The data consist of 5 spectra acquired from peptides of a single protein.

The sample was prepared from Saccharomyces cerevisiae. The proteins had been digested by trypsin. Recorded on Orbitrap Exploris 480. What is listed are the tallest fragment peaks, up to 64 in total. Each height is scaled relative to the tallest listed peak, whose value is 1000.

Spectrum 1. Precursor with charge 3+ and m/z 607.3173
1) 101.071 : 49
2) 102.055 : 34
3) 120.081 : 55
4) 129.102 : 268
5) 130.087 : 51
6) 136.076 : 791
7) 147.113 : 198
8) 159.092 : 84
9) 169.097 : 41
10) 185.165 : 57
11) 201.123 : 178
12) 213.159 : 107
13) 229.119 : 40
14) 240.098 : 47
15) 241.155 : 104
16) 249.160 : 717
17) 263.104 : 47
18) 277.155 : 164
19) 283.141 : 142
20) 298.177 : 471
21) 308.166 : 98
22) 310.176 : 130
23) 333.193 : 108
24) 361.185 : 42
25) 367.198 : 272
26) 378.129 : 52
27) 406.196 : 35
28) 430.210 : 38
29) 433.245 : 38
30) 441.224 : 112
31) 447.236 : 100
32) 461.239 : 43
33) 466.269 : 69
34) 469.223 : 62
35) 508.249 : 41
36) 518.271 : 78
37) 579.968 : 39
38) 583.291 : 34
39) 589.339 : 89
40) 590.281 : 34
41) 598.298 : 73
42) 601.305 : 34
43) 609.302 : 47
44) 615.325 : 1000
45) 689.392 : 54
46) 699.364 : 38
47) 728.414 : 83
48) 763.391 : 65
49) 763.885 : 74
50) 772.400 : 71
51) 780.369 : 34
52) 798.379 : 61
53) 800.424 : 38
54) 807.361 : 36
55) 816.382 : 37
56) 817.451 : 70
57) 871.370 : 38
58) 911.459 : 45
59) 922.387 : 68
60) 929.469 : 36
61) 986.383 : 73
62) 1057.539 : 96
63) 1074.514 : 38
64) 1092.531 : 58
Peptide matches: {"YIEQTKNNTIPANWK": "very high, 99%"}
Explained peaks:
615.325  y5
136.076  immonium Y
249.160  a2
129.102  y1-H2O
147.113  y1
277.155  b2
283.141  internal-PAN
333.193  y2
447.236  y3
308.166  y5²⁺
1057.539  y9
159.092  immonium W
728.414  y6
518.271  y4
763.885  y13-NH3²⁺
598.298  y5-NH3
772.400  y13²⁺
763.391  b6
1092.531  b9
130.087  y1-NH3
101.071  immonium Q
169.097  internal-PA
699.364  y12-NH3²⁺
1074.514  b9-H2O
430.210  y3-NH3
406.196  b3
601.305  precursor-H2O³⁺
102.055  immonium E
Apparently also in the isolation window: DLDDM[+15.9949]TFGER/2 at m/z 607.75, with b2 229.119, y3 361.185, y4 508.249, y5 609.302, y8 986.383

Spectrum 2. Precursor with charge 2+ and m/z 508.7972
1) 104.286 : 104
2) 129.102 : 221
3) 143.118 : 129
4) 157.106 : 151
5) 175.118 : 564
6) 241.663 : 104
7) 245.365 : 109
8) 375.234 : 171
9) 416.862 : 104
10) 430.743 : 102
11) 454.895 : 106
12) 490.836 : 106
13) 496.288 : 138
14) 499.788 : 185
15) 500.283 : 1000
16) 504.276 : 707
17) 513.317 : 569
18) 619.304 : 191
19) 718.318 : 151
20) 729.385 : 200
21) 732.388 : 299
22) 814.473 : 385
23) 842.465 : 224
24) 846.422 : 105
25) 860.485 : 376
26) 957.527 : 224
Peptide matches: {"RKIDESIR": "very high, 99%"}
Explained peaks:
500.283  precursor-NH3²⁺
504.276  y4
513.317  b4
175.118  y1
814.473  a7
860.485  y7
732.388  y6
842.465  b7
729.385  b6
619.304  y5
499.788  precursor-H2O²⁺
375.234  y3
157.106  y1-H2O
496.288  b4-NH3
430.743  y7²⁺

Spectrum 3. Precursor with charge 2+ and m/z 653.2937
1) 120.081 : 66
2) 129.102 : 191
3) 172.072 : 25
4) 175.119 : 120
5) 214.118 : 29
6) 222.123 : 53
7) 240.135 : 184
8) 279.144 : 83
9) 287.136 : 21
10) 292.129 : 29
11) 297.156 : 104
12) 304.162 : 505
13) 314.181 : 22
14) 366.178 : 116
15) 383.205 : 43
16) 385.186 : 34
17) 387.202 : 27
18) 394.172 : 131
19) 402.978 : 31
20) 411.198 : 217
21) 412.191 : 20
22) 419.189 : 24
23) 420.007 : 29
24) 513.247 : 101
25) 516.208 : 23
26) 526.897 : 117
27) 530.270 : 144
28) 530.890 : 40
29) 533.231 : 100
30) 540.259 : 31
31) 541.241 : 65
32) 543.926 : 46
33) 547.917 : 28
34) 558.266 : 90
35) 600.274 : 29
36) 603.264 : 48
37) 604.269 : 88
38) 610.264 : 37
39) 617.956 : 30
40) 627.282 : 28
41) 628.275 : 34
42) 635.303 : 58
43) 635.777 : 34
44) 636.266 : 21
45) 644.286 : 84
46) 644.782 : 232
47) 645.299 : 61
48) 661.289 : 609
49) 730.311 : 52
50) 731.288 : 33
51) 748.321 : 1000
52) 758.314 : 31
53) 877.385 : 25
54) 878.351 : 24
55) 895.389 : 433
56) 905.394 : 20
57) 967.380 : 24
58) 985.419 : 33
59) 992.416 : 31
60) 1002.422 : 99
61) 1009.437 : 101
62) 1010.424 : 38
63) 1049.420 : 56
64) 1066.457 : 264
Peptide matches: {"[-17.0265]-QKGNFSGANDER": "very high, 99%"}
Explained peaks:
748.321  y7
661.289  y6
304.162  y2
895.389  y8
1066.457  y10
644.782  precursor-NH3²⁺
411.198  b4
240.135  b2
530.270  a5
394.172  b4-NH3
175.119  y1
297.156  b3
1009.437  y9
533.231  y4
1002.422  b10
558.266  b5
604.269  y5
644.286  precursor-H2O²⁺
279.144  b3-H2O
120.081  immonium F
541.241  b5-NH3
645.299  b6
1049.420  y10-NH3
222.123  b2-H2O
730.311  y7-H2O
383.205  a4
628.275  b6-NH3
992.416  y9-NH3
540.259  b5-H2O
292.129  internal-FSG
627.282  b6-H2O
877.385  y8-H2O
172.072  internal-GN
419.189  y3
516.208  y4-NH3
287.136  y2-NH3

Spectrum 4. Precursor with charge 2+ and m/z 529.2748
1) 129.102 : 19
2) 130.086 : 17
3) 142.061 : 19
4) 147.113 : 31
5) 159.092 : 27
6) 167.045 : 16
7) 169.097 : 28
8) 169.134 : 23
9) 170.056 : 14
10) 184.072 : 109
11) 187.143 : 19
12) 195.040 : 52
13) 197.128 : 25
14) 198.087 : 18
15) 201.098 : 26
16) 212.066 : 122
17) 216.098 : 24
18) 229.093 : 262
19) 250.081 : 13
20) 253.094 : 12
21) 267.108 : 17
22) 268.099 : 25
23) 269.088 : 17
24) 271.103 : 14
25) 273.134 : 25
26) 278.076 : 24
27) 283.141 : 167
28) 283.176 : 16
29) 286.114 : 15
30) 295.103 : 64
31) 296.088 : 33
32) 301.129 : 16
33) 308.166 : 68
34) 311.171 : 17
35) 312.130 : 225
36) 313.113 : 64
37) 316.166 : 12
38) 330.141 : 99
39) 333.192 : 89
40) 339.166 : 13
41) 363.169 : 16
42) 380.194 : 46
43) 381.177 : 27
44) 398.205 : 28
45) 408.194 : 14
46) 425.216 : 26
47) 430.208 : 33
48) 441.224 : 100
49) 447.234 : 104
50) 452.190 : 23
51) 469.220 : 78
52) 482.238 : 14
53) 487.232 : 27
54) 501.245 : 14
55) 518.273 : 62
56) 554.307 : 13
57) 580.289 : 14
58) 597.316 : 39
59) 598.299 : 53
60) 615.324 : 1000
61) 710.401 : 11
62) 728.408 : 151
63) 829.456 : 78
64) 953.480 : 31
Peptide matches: {"NNTIPANWK": "very high, 99%"}
Explained peaks:
615.324  y5
229.093  b2
312.130  b3-H2O
283.141  internal-PAN
728.408  y6
212.066  b2-NH3
447.234  y3
330.141  b3
333.192  y2
829.456  y7
469.220  internal-PANW
308.166  y5²⁺
313.113  b3-NH3
518.273  y4
598.299  y5-NH3
430.208  y3-NH3
147.113  y1
169.097  internal-PA
159.092  immonium W
201.098  a2
425.216  b4-H2O
273.134  internal-NW-CO
216.098  internal-NT
129.102  y1-H2O
198.087  internal-NT-H2O
130.086  y1-NH3
301.129  internal-NW
501.245  y4-NH3
316.166  y2-NH3

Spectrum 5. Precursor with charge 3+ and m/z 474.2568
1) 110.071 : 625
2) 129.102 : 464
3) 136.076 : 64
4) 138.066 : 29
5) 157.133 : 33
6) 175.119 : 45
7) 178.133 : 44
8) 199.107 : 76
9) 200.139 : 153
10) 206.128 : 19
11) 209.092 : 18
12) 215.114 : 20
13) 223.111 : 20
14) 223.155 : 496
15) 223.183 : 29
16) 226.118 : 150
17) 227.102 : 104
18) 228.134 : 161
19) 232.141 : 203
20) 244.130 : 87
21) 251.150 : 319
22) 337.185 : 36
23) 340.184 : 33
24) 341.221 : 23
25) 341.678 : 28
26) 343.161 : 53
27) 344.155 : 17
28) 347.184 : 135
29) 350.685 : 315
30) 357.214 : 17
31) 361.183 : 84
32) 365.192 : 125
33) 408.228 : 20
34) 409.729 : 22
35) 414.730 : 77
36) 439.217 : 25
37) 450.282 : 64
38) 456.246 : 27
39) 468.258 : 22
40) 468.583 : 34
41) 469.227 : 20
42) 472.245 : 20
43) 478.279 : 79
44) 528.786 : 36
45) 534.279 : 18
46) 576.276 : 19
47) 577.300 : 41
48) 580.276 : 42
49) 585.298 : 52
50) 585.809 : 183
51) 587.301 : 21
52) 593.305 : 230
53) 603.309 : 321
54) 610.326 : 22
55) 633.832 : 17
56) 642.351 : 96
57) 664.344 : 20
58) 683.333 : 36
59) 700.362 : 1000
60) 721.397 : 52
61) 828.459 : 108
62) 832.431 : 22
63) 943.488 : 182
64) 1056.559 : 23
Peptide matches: {"HINIDKPELEGR": "very high, 99%"}
Explained peaks:
700.362  y6
110.071  immonium H
223.155  a2
603.309  y5
251.150  b2
350.685  y6²⁺
593.305  b5
232.141  y2
585.809  y10²⁺
943.488  y8
228.134  internal-IN
200.139  internal-IN-CO
347.184  b3-H2O
365.192  b3
828.459  y7
227.102  internal-PE
642.351  y11²⁺
244.130  internal-DK
361.183  y3
478.279  b4
414.730  y7²⁺
199.107  internal-PE-CO
450.282  a4
343.161  internal-NID
585.298  y5-H2O
721.397  b6
175.119  y1
577.300  y10-NH3²⁺
528.786  y9²⁺
683.333  y6-NH3
468.583  precursor-NH3³⁺
340.184  internal-PEL
341.678  y6-H2O²⁺
456.246  internal-INID
341.221  internal-INI
1056.559  y9
468.258  precursor-H2O³⁺
409.729  b7²⁺
469.227  internal-PELE
472.245  y8²⁺
215.114  y2-NH3
576.276  b5-NH3
209.092  internal-PE-H2O
357.214  internal-IDK
344.155  y3-NH3
633.832  y11-NH3²⁺

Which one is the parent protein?
Mitochondrial inner membrane m-AAA protease component YTA12 (YTA12, P40341).

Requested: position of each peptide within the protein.
YIEQTKNNTIPANWK (80-94), NNTIPANWK (86-94), RKIDESIR (98-105), QKGNFSGANDER (457-468), HINIDKPELEGR (513-524).

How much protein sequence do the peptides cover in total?
In residues: 47 of 825, or 6%.